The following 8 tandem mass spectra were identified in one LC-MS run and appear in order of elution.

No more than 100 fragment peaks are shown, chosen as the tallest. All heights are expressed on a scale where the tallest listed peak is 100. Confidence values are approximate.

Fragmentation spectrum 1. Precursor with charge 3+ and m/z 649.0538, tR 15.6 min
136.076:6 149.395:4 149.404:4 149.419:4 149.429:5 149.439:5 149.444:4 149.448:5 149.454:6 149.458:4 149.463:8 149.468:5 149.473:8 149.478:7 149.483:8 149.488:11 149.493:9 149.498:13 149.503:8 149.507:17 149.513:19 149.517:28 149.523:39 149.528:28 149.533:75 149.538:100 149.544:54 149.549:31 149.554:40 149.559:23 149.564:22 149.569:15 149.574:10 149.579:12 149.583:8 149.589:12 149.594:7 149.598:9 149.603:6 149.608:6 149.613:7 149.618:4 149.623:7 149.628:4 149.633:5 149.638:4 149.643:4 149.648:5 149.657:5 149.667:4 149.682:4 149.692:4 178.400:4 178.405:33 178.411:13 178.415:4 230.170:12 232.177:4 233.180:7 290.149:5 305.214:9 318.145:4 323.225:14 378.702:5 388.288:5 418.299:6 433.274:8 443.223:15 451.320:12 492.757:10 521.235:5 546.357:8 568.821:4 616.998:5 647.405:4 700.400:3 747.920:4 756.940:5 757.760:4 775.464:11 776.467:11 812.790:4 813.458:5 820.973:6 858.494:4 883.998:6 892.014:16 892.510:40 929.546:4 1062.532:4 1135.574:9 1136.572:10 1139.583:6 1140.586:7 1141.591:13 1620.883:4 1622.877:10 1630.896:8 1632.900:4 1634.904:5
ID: [+304.2071]-QLEEEEK[+304.2071]K[+304.2071] (probable, 85%)
Bond coverage: 4 of 7
From protein: M-phase phosphoprotein 6 (MPHOSPH6, Q99547)
Peak annotations:
  305.214 cleaved tag
  433.274 b1
  451.320 y1
  546.357 b2
  647.405 a3
  700.400 y6(2+)
  747.920 b7(2+)
  756.940 y7(2+)
  1062.532 b6

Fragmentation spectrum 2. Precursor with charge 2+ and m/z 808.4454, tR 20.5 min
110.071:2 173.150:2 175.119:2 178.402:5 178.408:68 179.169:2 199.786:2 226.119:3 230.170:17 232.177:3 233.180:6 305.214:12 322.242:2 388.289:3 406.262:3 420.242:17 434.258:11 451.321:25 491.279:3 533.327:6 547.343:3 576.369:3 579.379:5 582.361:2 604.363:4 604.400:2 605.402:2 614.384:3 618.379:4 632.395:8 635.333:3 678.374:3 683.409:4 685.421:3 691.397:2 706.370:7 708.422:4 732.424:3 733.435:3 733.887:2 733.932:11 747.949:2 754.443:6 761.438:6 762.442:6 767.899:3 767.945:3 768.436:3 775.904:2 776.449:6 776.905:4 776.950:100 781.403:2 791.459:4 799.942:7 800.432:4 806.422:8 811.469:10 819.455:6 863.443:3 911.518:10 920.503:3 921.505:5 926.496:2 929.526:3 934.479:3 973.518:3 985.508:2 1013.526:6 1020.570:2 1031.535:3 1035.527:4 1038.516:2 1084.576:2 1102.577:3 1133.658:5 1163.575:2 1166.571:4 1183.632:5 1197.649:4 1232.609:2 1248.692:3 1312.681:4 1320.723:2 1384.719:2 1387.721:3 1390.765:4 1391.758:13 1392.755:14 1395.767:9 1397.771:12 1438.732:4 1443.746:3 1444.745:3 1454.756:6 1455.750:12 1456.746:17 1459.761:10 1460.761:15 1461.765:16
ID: [+304.2071]-DLVEM[+15.9949]EQK[+304.2071] (probable, 90%)
Bond coverage: 7 of 7
From protein: Golgin subfamily B member 1 (GOLGB1, Q14789)
Peak annotations:
  305.214 cleaved tag
  420.242 b1
  451.321 y1
  533.327 b2
  579.379 y2
  604.400 a3
  614.384 b3-18
  632.395 b3
  691.397 y3-17
  708.422 y3
  761.438 b4
  776.449 prec-64(2+)
  791.459 y4-64
  799.942 prec-17(2+)
  920.503 y5-64
  973.518 b6-64

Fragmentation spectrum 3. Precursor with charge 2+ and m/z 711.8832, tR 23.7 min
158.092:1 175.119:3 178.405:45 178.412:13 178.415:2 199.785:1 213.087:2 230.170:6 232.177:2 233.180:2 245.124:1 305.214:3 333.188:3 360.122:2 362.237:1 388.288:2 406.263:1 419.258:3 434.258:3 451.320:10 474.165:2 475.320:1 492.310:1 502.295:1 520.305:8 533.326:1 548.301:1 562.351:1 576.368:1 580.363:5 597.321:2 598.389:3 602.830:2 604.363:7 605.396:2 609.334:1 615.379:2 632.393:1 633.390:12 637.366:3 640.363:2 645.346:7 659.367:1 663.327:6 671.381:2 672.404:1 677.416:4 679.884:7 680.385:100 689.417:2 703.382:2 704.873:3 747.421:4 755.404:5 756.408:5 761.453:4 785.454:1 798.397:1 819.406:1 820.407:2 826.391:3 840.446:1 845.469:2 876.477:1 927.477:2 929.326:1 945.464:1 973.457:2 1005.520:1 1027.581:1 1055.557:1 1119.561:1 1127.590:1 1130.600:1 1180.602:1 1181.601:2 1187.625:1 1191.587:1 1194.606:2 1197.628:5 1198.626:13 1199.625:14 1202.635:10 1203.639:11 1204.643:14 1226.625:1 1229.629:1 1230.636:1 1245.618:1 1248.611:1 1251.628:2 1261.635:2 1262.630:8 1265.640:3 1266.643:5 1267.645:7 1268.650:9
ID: [+304.2071]-GLEPM[+15.9949]LEASR (probable, 90%)
Bond coverage: 5 of 9
From protein: Coiled-coil and C2 domain-containing protein 1A (CC2D1A, Q6P1N0)
Peak annotations:
  158.092 y1-17
  175.119 y1
  245.124 y2-17
  305.214 cleaved tag
  333.188 y3
  362.237 b1
  475.320 b2
  576.368 a3
  604.363 b3
  679.884 prec-64(2+)
  755.404 y7-64
  819.406 y7
  1230.636 b9-18

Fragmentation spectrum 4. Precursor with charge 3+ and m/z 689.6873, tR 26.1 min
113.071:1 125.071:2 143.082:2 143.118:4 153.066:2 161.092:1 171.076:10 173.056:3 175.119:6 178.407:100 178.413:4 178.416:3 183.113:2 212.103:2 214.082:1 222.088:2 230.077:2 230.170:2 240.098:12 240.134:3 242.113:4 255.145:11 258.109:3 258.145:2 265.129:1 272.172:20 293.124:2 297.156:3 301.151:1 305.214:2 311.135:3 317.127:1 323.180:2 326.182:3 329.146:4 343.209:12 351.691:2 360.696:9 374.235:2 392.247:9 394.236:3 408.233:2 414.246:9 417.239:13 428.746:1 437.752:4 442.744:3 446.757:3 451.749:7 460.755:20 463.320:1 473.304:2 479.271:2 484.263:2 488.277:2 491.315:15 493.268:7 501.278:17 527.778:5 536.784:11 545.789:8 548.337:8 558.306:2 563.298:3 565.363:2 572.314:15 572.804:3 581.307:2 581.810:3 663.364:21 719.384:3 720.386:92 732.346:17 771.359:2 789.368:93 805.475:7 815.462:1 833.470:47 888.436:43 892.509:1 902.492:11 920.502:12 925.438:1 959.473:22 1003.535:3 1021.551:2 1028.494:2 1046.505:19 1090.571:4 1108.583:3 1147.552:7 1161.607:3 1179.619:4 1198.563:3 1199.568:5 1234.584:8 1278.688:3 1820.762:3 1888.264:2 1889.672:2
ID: [+304.2071]-SVGDGLSTSAVGC[+57.0215]ASAAPR (confident, 99%)
Bond coverage: 18 of 18
From protein: DNA excision repair protein ERCC-6 (ERCC6, Q03468)
Peak annotations:
  143.082 internal-AA
  173.056 internal-GD
  175.119 y1
  230.077 internal-GDG
  240.134 internal-AAP
  255.145 y2-17
  258.145 internal-GLS
  272.172 y2
  301.151 internal-ASAA
  305.214 cleaved tag
  317.127 internal-VGC[+57.0215]
  326.182 y3-17
  329.146 internal-VGDG
  343.209 y3
  392.247 b1
  414.246 y4
  463.320 a2
  473.304 b2-18
  491.315 b2
  501.278 y5
  548.337 b3
  572.314 y6
  663.364 b4
  720.386 b5
  732.346 y7
  771.359 y8-18
  789.368 y8
  805.475 a6
  815.462 b6-18
  833.470 b6
  888.436 y9
  892.509 a7
  902.492 b7-18
  920.502 b7
  959.473 y10
  1003.535 b8-18
  1021.551 b8
  1028.494 y11-18
  1046.505 y11
  1090.571 b9-18
  1108.583 b9
  1147.552 y12
  1161.607 b10-18
  1179.619 b10
  1234.584 y13
  1278.688 b11

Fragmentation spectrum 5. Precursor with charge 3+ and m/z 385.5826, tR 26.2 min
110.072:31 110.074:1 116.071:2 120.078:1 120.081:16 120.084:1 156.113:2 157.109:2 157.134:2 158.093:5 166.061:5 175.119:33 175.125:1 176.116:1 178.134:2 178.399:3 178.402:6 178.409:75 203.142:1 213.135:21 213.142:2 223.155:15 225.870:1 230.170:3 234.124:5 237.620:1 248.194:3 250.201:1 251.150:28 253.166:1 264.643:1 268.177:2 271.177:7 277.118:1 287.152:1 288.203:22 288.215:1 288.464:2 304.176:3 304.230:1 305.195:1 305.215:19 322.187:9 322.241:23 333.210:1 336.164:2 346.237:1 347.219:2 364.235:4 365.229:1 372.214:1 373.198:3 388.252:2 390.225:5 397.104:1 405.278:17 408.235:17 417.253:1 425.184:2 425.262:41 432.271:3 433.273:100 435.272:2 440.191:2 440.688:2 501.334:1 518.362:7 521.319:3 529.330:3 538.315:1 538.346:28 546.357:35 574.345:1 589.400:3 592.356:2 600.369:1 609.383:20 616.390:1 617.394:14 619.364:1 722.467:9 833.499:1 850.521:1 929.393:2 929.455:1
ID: [+304.2071]-QLAIHLR (confident, 99%)
Bond coverage: 6 of 6
From protein: Nucleolar complex protein 2 homolog (NOC2L, Q9Y3T9)
Peak annotations:
  110.072 immonium H
  157.109 y1-18
  158.093 y1-17
  175.119 y1
  213.135 y3(2+)
  223.155 internal-IH-28
  251.150 internal-IH
  271.177 y2-17
  288.203 y2
  305.195 y5(2+)
  305.215 cleaved tag
  322.187 internal-AIH
  364.235 internal-IHL
  405.278 a1
  408.235 y3-17
  425.262 y3
  433.273 b1
  435.272 internal-LAIH
  518.362 a2
  521.319 y4-17
  529.330 b2-17
  538.346 y4
  546.357 b2
  589.400 a3
  592.356 y5-17
  600.369 b3-17
  609.383 y5
  617.394 b3
  722.467 y6

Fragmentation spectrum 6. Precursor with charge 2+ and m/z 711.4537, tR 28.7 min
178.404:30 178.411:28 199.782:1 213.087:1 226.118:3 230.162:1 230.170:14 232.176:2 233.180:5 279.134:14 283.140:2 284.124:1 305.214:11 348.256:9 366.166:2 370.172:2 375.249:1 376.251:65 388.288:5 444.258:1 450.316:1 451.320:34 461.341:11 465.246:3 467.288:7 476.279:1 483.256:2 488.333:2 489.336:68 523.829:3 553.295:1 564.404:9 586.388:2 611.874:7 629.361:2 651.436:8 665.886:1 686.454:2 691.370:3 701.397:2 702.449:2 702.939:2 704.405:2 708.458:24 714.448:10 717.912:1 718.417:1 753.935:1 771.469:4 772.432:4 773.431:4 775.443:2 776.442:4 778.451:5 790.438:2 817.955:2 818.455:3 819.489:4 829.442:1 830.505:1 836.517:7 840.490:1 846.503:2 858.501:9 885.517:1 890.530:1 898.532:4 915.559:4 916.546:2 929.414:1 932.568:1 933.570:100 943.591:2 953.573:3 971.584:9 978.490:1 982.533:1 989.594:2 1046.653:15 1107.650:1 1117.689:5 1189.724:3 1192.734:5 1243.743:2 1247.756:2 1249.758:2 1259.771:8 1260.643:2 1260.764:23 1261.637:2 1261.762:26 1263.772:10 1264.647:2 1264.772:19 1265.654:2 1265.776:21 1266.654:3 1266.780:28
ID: [+304.2071]-ALPQGSIK[+304.2071] (confident, 99%)
Bond coverage: 7 of 7
From protein: Unconventional myosin-XIX (MYO19, Q96H55)
Peak annotations:
  226.118 internal-PQ
  283.140 internal-PQG
  305.214 cleaved tag
  348.256 a1
  370.172 internal-PQGS
  376.251 b1
  451.320 y1
  461.341 a2
  467.288 y6(2+)
  483.256 internal-PQGSI
  489.336 b2
  523.829 y7(2+)
  564.404 y2
  586.388 b3
  651.436 y3
  686.454 a4
  702.449 prec-18(2+)
  702.939 prec-17(2+)
  708.458 y4
  714.448 b4
  771.469 b5
  819.489 y5-17
  830.505 a6
  836.517 y5
  840.490 b6-18
  858.501 b6
  915.559 y6-18
  916.546 y6-17
  933.570 y6
  943.591 a7
  953.573 b7-18
  971.584 b7
  1046.653 y7

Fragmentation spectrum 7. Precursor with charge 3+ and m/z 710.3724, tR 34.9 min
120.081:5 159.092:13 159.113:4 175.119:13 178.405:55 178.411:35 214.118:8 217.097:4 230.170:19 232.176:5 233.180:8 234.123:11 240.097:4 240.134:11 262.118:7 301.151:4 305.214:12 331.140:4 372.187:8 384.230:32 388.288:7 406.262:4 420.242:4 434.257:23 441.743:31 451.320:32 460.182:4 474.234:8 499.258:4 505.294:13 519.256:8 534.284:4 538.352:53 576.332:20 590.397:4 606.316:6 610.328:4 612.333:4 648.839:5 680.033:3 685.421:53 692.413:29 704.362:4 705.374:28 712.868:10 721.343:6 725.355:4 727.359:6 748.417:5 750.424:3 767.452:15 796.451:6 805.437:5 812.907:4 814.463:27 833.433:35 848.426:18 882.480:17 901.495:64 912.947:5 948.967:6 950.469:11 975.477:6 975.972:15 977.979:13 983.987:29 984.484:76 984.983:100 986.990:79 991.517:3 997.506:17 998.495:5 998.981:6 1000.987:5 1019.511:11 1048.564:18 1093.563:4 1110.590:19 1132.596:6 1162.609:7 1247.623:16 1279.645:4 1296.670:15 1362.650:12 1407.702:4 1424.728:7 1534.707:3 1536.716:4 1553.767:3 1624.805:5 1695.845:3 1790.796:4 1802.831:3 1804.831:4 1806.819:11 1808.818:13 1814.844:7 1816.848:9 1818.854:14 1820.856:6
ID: [+304.2071]-EAAEQWLDDC[+57.0215]K[+304.2071]R (confident, 99%)
Bond coverage: 10 of 11
From protein: Protein furry homolog-like (FRYL, O94915)
Peak annotations:
  159.092 immonium W
  175.119 y1
  305.214 cleaved tag
  384.230 y3(2+)
  406.262 a1
  434.257 b1
  441.743 y4(2+)
  499.258 y5(2+)
  505.294 b2
  576.332 b3
  590.397 y2-17
  648.839 y7(2+)
  704.362 prec-18(3+)
  705.374 b4
  712.868 y8(2+)
  750.424 y3-17
  767.452 y3
  805.437 a5
  812.907 y10(2+)
  833.433 b5
  848.426 y11(2+)
  882.480 y4
  991.517 a6
  997.506 y5
  1019.511 b6
  1093.563 y6-17
  1110.590 y6
  1132.596 b7
  1247.623 b8
  1279.645 y7-17
  1296.670 y7
  1362.650 b9
  1407.702 y8-17
  1424.728 y8
  1553.767 y9
  1624.805 y10
  1695.845 y11

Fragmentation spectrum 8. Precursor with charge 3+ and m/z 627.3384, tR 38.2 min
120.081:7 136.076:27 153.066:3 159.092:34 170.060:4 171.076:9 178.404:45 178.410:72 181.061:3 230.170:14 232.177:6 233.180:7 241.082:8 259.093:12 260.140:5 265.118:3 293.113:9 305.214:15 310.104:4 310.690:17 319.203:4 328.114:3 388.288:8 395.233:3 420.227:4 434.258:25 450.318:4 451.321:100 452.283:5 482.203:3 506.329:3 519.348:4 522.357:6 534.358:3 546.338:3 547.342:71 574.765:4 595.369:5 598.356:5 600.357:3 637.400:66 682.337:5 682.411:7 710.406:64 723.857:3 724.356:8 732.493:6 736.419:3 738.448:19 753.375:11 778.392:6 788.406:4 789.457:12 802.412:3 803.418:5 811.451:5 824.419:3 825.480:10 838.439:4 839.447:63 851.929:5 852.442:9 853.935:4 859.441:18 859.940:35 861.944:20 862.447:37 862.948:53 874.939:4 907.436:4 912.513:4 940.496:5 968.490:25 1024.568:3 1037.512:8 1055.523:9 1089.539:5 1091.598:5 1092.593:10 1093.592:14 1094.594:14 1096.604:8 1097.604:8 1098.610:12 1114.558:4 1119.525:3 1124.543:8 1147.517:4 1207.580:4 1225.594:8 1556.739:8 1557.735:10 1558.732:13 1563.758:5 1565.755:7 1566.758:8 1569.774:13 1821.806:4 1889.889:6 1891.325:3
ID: [+304.2071]-EIYEESSTWK[+304.2071] (confident, 99%)
Bond coverage: 9 of 9
From protein: Molybdopterin synthase catalytic subunit (MOCS2, O96007)
Peak annotations:
  136.076 immonium Y
  159.092 immonium W
  241.082 internal-EE-18
  259.093 internal-EE
  265.118 internal-YE-28
  293.113 internal-YE
  305.214 cleaved tag
  310.690 y2-17(2+)
  319.203 y2(2+)
  434.258 b1
  451.321 y1
  519.348 a2
  547.342 b2
  637.400 y2
  682.411 a3
  710.406 b3
  738.448 y3
  811.451 a4
  825.480 y4
  839.447 b4
  912.513 y5
  940.496 prec(2+)
  968.490 b5
  1037.512 b6-18
  1055.523 b6
  1124.543 b7-18
  1225.594 b8-18

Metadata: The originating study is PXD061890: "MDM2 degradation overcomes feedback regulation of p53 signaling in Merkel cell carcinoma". Sample species: Homo sapiens. The proteins were cleaved with trypsin. Tandem mass spectra were obtained on Orbitrap Fusion Lumos by means of HCD fragmentation.